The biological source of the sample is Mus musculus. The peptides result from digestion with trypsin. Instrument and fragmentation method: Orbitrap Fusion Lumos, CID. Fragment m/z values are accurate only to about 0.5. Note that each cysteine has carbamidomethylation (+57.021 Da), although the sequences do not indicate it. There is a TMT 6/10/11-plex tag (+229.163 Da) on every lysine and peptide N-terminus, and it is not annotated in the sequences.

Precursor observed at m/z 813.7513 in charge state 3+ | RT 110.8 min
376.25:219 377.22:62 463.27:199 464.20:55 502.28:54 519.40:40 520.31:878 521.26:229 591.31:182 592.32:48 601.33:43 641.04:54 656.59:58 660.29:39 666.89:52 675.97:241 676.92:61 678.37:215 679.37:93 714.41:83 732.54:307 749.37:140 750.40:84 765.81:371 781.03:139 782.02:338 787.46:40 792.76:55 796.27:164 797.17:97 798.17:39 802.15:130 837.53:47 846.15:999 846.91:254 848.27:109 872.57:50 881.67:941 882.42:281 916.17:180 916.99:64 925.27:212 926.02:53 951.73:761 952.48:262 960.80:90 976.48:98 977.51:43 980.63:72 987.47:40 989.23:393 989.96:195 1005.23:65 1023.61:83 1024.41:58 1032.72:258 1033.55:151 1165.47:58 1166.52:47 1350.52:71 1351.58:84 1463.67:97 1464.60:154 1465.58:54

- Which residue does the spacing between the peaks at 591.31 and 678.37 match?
  The gap comes to 87.06. The residue that fits is serine (S), residue mass 87.03.

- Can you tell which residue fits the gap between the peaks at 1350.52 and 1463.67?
  Subtraction gives 113.15, which matches the residue mass of leucine or isoleucine (L/I) (113.08).

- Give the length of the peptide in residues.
  It contains 20 residues.

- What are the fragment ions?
  376.25 → y1 +K
463.27 → y2 +S
520.31 → y3 +G
591.31 → y4 +A
678.37 → y5 +S
749.37 → y6 +A
976.48 → y8 +QV
781.03 → y15 2+
1165.47 → b8
1350.52 → b11 +GGA
675.97 → b11 2+
1463.67 → b12 +I
732.54 → b12 2+
796.27 → b13 2+ +Q
846.15 → b14 2+ +V
881.67 → b15 2+ +A
925.27 → b16 2+ +S
960.80 → b17 2+ +A
989.23 → b18 2+ +G
1032.72 → b19 2+ +S
502.28 → y3-H2O
660.29 → y5-H2O
666.89 → b11-H2O 2+
787.46 → b13-H2O 2+
872.57 → b15-H2O 2+
916.17 → b16-H2O 2+
951.73 → b17-H2O 2+
1023.61 → b19-H2O 2+
989.96 → y18-NH3 2+ or y18-H2O 2+
377.22 → y1 13C
464.20 → y2 13C
521.26 → y3 13C
592.32 → y4 13C
679.37 → y5 13C
750.40 → y6 13C
977.51 → y8 13C
1166.52 → b8 13C

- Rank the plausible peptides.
  LTCDCTGQGGAIQVASAGSK [very strong]

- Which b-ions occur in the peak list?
  b8, b11, b12, b13, b14, b15, b16, b17, b18 and b19.